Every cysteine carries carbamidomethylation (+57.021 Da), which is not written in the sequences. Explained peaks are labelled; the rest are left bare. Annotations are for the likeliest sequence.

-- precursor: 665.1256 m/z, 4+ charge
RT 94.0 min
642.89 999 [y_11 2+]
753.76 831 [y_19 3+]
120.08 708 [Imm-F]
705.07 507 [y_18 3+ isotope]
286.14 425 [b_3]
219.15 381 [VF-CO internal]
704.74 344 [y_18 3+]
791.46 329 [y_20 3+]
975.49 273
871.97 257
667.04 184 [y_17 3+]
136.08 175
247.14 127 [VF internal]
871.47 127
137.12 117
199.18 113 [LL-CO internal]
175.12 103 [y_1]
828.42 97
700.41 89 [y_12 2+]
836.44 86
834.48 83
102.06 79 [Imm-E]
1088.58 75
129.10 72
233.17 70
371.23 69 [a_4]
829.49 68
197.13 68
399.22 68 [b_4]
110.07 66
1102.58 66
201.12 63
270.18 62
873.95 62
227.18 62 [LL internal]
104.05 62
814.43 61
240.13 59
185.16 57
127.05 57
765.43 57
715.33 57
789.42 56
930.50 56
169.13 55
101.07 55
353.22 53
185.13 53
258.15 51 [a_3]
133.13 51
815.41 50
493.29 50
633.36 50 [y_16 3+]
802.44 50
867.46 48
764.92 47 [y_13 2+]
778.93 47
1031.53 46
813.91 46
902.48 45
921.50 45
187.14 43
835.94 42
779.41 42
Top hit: GDLLFLTNRVEDPIRVGEIVVFR
Estimated confidence: strong
Monoisotopic mass: 2656.4701 Da; Explained intensity: 63%; Bonds covered: 9 of 22; Source protein: Signal peptidase complex catalytic subunit SEC11A (SEC11A, P67812); Residues: 64-86; Protein's organism: Homo sapiens; Residues the ladder does not order: G1-L3, N8-V10, P13-F22

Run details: Organism: Homo sapiens. Experimental condition: extract: whole proteome; method: triplex SILAC (light/medium/heavy), basic reversed-phase fractionation, Q Exactive; silac mix: light DMSO, medium lenalidomide 1 uM, heavy lenalidomide 10 uM; fraction: 03. For digestion, trypsin was used. The experiment used HCD for fragmentation.